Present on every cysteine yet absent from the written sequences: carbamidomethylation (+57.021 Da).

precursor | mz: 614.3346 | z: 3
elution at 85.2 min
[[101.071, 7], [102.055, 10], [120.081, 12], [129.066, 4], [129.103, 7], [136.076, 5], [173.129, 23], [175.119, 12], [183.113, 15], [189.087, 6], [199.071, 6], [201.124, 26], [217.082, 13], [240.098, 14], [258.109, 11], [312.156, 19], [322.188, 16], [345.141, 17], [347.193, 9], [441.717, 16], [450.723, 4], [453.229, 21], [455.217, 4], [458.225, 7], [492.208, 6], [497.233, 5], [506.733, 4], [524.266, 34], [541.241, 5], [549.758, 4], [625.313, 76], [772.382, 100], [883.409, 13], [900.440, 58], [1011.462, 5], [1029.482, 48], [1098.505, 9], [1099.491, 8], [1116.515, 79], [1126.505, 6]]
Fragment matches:
mz,ion
129.103,y1-H2O
101.071,Imm-Q
102.055,Imm-E
120.081,Imm-F
136.076,Imm-Y
Candidate: MKQELEAEYLAIFKK
Conf.: tentative, 60%
Next best: none
Observed mass: 1839.982 Da

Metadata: The sample was sourced from Mus musculus. Sample conditions: genotype: wild type; health: healthy. enzyme=trypsin. Recorded with HCD fragmentation (instrument: Q Exactive HF-X).